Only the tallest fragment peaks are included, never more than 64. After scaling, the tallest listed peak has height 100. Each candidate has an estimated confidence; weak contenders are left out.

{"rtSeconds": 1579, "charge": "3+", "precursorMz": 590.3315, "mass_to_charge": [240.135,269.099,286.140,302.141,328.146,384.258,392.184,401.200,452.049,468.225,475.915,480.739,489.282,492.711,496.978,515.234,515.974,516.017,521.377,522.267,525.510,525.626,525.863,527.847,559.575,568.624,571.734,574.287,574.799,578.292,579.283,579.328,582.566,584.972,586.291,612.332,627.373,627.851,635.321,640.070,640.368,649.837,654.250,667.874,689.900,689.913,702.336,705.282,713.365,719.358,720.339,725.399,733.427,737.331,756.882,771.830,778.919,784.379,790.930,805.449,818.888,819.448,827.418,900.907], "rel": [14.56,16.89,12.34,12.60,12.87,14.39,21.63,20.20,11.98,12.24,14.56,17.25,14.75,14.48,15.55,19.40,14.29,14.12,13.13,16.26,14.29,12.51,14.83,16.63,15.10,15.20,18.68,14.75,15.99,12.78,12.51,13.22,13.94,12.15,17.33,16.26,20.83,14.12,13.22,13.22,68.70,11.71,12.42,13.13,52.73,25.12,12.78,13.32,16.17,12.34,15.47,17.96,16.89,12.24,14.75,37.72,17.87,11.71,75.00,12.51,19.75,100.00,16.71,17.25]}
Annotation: y15²⁺ at 778.919, b12²⁺ at 640.368, b13²⁺ at 689.900, b14²⁺ at 733.427, b15²⁺ at 790.930, b16²⁺ at 819.448, y3-H2O at 286.140, b5-H2O at 521.377, VVSD internal at 401.200
Proposed peptide: LVVKVDESRPGVVSDGL (prob. 90%)
PTMs: none
Precursor error: -0.2 ppm
Explained intensity: 31%
Backbone bonds with an ion: 6 of 16
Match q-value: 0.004
From protein: Late embryogenesis abundant protein At3g53040 (LOC101492177, A0A1S3E2A8)
Species: Cicer arietinum
Specificity: one end was not made by the enzyme

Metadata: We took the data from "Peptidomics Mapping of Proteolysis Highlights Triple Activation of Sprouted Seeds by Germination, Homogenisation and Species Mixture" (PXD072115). Measured on timsTOF Pro.